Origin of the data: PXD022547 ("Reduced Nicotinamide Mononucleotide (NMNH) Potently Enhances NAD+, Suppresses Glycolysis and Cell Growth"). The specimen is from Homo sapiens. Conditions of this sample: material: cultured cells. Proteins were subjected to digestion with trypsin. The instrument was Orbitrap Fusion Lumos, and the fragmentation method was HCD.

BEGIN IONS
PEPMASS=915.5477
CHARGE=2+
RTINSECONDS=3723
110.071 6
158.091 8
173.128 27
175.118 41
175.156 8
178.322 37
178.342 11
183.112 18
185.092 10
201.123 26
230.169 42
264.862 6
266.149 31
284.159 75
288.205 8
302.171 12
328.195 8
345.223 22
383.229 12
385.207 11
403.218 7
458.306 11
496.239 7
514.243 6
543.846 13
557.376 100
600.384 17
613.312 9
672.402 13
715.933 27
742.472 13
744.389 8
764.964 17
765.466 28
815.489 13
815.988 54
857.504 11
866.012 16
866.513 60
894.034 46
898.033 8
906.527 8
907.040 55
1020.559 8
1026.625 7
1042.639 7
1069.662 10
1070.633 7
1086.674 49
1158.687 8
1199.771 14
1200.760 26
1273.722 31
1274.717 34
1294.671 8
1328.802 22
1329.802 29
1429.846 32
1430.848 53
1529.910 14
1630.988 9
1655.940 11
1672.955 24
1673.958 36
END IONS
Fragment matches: y1 at 175.118 | y2 at 288.205 | y3 at 345.223 | y4 at 458.306 | y5 at 557.376 | y6 at 672.402 | y8 at 1086.674 | y8^2 at 543.846 | y9 at 1199.771 | y9^2 at 600.384 | y10 at 1328.802 | y11 at 1429.846 | y12^2 at 764.964 | y13^2 at 815.489 | y14^2 at 866.012 | b2 at 201.123 | b3 at 302.171 | b9 at 1158.687 | b10 at 1273.722 | y1-NH3 at 158.091 | y3-NH3 at 328.195 | y8-NH3 at 1069.662 | y14-NH3^2 at 857.504 | b2-H2O at 183.112 | b3-H2O at 284.159 | b4-H2O at 383.229 | b6-H2O at 613.312 | a2 at 173.128 | precursor-NH3^2 at 907.040 | internal-DVIG at 385.207 | internal-TTVT at 403.218 | whole tag at 230.169 | y12^2 13C at 765.466 | b10 13C at 1274.717 | y10 13C at 1329.802 | y11 13C at 1430.848
Likeliest peptide: VTTVTEIGK[TMT6plex]DVIGLR (99%)
PTMs: a TMT 6/10/11-plex tag on K9
Calculated mass: 1829.0825 Da
Precursor mass error: -0.9 ppm
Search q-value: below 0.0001
Protein match: Coatomer subunit alpha (COPA, P53621)
Protein positions: 1203-1217
Protein's organism: Homo sapiens